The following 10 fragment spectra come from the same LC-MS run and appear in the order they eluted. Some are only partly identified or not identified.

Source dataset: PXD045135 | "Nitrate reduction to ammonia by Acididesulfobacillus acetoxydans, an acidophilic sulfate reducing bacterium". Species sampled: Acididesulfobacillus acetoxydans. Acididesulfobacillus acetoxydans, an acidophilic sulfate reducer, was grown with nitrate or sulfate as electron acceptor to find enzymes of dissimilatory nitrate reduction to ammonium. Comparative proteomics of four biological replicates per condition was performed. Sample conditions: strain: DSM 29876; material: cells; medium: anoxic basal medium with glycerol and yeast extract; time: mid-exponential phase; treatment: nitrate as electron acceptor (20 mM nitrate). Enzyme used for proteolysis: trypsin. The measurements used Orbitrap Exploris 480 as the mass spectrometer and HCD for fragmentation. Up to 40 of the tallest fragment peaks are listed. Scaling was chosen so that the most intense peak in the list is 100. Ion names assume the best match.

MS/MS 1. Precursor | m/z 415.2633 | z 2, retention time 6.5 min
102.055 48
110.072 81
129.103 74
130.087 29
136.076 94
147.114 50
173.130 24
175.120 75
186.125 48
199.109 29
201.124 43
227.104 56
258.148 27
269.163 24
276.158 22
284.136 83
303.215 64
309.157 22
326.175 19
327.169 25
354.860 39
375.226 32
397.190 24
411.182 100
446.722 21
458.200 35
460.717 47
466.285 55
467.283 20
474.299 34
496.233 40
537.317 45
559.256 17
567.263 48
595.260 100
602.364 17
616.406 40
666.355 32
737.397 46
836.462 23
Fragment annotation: no ion series assigned
Potential peptides: no peptide assigned

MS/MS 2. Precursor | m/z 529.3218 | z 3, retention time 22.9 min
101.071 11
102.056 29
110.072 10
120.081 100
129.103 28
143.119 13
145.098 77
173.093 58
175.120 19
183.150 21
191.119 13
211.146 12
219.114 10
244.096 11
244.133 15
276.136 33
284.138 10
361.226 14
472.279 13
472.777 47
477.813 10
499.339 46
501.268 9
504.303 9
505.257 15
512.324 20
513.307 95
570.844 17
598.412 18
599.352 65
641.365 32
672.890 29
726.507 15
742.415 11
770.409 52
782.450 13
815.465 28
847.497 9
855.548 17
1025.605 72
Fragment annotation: no ion series assigned
Potential peptides: no peptide assigned

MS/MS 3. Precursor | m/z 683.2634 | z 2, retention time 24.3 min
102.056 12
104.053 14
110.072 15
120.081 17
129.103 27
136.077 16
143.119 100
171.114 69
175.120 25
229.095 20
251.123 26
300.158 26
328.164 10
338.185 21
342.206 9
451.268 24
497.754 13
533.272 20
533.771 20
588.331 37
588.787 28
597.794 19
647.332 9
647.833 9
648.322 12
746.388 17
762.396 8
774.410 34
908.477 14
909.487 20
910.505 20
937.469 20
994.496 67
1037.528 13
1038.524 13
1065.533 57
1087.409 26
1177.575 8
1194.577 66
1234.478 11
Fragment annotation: no ion series assigned
Potential peptides: unassigned
Seems to contain ions of: AVEAGYWHLYR, 2+, precursor 682.85. Ions: 171.11 b2, 175.12 y1, 300.16 b3, 338.19 y2, 451.27 y3, 774.41 y5, 937.47 y6, 994.50 y7, 1065.53 y8, 1194.58 y9

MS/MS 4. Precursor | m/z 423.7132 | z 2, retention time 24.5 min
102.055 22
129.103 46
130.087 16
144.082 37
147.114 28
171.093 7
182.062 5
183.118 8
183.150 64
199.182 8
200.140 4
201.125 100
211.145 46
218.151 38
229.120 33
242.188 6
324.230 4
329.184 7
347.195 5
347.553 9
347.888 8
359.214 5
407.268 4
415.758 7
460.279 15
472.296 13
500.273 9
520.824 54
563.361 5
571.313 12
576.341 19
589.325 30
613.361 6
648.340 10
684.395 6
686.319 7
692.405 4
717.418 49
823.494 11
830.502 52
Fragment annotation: no ion series assigned
Potential peptides: no peptide assigned

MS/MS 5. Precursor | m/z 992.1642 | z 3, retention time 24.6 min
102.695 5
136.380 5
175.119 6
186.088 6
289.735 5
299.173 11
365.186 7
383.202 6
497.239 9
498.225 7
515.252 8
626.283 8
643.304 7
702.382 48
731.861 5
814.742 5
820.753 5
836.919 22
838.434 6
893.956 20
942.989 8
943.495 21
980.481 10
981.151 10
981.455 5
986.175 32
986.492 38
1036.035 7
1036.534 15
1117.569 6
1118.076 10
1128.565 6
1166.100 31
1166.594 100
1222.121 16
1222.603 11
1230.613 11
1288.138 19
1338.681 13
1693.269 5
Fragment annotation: no ion series assigned
Potential peptides: no confident match

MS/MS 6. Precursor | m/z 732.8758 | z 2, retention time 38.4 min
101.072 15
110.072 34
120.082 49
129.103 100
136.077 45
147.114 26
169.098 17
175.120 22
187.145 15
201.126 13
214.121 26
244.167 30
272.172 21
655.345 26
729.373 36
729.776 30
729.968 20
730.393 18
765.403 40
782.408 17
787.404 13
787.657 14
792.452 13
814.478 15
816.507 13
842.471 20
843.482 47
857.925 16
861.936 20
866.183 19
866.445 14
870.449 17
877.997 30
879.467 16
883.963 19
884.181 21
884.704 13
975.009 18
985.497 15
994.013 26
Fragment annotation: no ion series assigned
Potential peptides: no confident match

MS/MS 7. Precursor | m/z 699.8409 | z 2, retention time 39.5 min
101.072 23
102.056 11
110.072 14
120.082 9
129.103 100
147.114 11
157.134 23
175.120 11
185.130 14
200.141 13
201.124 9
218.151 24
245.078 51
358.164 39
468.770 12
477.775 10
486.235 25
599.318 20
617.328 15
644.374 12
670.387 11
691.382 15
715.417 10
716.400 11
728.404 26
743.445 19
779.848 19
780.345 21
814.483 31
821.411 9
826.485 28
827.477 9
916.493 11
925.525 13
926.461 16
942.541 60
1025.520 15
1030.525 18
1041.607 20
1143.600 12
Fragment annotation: no ion series assigned
Potential peptides: unidentified

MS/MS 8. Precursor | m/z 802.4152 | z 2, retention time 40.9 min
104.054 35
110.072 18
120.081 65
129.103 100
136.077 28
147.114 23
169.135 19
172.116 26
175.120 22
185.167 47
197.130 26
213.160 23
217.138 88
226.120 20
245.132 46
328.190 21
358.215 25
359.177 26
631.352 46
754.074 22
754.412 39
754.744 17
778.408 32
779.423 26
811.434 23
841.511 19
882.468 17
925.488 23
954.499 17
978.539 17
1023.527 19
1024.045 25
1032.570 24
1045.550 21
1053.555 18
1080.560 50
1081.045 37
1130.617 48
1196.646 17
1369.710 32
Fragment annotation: no ion series assigned
Potential peptides: unassigned

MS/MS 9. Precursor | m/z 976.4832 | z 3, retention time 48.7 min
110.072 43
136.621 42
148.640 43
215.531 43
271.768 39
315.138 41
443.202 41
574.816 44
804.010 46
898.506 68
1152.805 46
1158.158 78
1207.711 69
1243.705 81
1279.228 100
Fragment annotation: no ion series assigned
Potential peptides: unassigned

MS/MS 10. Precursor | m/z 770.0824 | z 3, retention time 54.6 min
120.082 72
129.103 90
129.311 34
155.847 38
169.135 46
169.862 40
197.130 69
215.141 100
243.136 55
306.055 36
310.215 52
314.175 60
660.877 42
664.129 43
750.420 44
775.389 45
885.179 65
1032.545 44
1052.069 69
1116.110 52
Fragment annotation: no ion series assigned
Potential peptides: no peptide assigned